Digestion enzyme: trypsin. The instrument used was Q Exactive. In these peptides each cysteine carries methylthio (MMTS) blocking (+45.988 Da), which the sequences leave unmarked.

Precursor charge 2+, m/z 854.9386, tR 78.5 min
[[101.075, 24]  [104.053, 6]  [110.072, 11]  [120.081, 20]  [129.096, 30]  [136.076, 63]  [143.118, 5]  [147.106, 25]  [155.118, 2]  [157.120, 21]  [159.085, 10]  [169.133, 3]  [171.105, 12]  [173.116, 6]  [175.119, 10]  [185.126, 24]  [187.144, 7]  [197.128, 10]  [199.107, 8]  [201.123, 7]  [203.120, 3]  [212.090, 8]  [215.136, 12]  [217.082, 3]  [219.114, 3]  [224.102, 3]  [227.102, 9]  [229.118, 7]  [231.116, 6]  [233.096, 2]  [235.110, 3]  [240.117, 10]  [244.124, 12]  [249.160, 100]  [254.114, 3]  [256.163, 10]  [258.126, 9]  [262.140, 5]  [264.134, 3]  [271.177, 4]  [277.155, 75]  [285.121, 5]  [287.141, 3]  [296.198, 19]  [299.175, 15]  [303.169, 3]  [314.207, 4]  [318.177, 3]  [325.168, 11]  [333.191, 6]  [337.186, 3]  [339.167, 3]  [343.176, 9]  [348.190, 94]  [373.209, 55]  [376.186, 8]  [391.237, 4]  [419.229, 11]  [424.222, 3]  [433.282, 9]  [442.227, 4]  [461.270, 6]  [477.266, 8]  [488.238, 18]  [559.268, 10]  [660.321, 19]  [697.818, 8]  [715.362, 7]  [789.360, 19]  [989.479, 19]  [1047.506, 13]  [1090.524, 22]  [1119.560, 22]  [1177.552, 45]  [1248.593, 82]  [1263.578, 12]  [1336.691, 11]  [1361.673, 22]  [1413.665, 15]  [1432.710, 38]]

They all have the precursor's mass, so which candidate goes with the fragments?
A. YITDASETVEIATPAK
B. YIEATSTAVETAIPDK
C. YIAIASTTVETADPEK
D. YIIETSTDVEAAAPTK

The answer is C. How many b and y ions does each candidate match? 2 for A, 3 for B, 14 for C and 3 for D.

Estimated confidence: 99%
Marked peaks: 136.076 = Y immonium; 185.126 = int. IA; 199.107 = int. PE-CO; 201.123 = int. TV; 227.102 = int. PE; 229.118 = int. VE; 249.160 = a2; 256.163 = int. AIA; 277.155 = b2; 348.190 = b3; 373.209 = y3; 433.282 = a4; 461.270 = b4; 488.238 = y4; 559.268 = y5; 660.321 = y6; 789.360 = y7; 989.479 = y9; 1090.524 = y10; 1177.552 = y11; 1248.593 = y12; 1361.673 = y13; 1432.710 = y14